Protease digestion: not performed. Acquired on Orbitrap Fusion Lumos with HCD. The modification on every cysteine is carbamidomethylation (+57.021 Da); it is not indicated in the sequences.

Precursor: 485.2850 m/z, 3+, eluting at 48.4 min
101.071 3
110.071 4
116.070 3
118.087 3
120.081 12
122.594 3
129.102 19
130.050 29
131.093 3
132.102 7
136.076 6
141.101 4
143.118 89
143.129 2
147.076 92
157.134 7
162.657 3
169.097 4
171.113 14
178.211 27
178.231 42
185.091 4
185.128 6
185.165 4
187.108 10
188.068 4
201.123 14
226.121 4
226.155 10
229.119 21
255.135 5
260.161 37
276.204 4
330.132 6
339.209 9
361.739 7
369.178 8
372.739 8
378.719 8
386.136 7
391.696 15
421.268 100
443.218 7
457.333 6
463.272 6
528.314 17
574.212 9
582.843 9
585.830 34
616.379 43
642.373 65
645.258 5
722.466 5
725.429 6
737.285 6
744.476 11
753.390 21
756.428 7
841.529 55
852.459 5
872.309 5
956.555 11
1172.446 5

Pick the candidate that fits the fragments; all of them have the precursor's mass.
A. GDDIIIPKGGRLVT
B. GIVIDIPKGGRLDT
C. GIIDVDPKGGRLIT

Option C: GIIDVDPKGGRLIT. For the b and y ions, the match counts are 0 for A, 3 for B and 10 for C.

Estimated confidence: 0.99
Labelled peaks:
143.118 → a2
171.113 → b2
201.123 → internal ID-CO
226.155 → internal PK
229.119 → internal ID
330.132 → internal DVD
372.739 → y7++
421.268 → y8++
443.218 → internal IDVD
528.314 → y10++
585.830 → y11++
616.379 → y6
642.373 → y12++
744.476 → y7
841.529 → y8
956.555 → y9